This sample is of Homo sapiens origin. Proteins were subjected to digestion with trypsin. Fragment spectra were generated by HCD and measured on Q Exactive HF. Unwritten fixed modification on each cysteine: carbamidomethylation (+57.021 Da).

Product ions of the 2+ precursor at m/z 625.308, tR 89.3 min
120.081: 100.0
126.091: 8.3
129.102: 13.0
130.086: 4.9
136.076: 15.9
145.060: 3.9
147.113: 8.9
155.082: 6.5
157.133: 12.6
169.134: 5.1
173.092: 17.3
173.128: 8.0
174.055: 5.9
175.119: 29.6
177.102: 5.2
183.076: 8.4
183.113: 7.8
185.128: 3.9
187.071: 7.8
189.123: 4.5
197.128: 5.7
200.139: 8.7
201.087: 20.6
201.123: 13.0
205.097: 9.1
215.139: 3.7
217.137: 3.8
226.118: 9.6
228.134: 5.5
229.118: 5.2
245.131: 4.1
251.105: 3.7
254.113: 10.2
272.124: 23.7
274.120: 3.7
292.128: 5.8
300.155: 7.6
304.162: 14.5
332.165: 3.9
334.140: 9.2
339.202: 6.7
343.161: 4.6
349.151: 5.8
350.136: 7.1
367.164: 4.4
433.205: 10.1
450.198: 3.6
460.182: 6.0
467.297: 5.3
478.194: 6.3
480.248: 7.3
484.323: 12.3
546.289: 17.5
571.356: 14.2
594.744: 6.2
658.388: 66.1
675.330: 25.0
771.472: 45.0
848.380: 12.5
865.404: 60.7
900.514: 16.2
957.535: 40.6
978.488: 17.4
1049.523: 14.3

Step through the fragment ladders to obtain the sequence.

The neutral mass of the precursor (m/z 625.308, 2+) is 1248.601 Da.

y-ion ladder, read starting at the C-terminus, from H2O plus a proton (19.018):
y1 175.119: +156.101 = R
y2 304.162: +129.043 = E
y3 433.205: +129.043 = E
y4 546.289: +113.084 = L/I
y5 675.330: +129.041 = E
y6 865.404: +190.074 = W(+3.99)
y7 978.488: +113.084 = L/I
y8 1049.523: +71.035 = A
MH+ minus the last y ion: 200.09 = maybe A + E; order not shown

Series: b; read from: N-terminus; start: a proton (1.007):
b2 201.087: +200.080 = maybe A + E; order not shown
b3 272.124: +71.037 = A

Sequence with mass gaps: {200.080}ALW(kyn)ELEER. L stands for leucine or isoleucine, which have the same mass.

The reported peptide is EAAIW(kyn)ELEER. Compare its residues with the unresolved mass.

200.080 Da is EA, whose residues add up to 200.080.
Its calculated mass is 1248.599 Da, and the precursor gives 1248.601.

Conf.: 90%
Ion assignments: a2 at 173.092; y1 at 175.119; b2-H2O at 183.076; b2 at 201.087; b3-H2O at 254.113; b3 at 272.124; y2 at 304.162; y3 at 433.205; y4 at 546.289; y5 at 675.330; y6-NH3 at 848.380; y6 at 865.404; y7 at 978.488; y8 at 1049.523